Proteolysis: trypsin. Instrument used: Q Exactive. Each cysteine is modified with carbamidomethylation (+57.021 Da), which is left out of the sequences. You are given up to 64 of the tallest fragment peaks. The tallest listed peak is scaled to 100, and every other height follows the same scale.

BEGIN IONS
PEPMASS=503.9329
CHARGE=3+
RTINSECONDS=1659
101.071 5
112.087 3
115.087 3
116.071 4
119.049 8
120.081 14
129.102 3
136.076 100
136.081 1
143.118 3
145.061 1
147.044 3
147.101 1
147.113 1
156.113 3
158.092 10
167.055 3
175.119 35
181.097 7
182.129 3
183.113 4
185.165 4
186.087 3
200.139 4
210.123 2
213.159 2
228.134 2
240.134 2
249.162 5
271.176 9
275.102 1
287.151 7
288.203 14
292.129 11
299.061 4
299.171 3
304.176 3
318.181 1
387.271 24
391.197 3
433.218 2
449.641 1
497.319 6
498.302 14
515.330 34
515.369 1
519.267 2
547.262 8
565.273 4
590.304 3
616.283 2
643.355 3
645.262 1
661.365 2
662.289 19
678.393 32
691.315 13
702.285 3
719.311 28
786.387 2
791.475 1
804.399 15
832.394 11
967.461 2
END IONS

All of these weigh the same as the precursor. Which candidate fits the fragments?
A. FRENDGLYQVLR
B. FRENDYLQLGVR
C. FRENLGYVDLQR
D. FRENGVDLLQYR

A. Matched fragment ions of the b and y series: 12 for A, 6 for B, 4 for C and 4 for D.

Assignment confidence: 99%
What each peak is: 136.076 Y immonium, 175.119 y1, 515.330 y4, 678.393 y5, 719.311 b6, 387.271 y3, 662.289 b5, 804.399 a7, 288.203 y2, 498.302 y4-NH3, 120.081 F immonium, 691.315 a6, 832.394 b7, 292.129 int YQ, 158.092 y1-NH3, 271.176 y2-NH3, 547.262 b4, 287.151 b2-NH3, 497.319 y4-H2O, 101.071 Q immonium, 185.165 int VL-CO, 200.139 int QV-CO, 304.176 b2, 391.197 int YQV, 702.285 b6-NH3, 112.087 R-NH3 immonium, 661.365 y5-NH3, 433.218 b3, 213.159 int VL, 519.267 a4, 228.134 int QV, 645.262 b5-NH3, 791.475 y6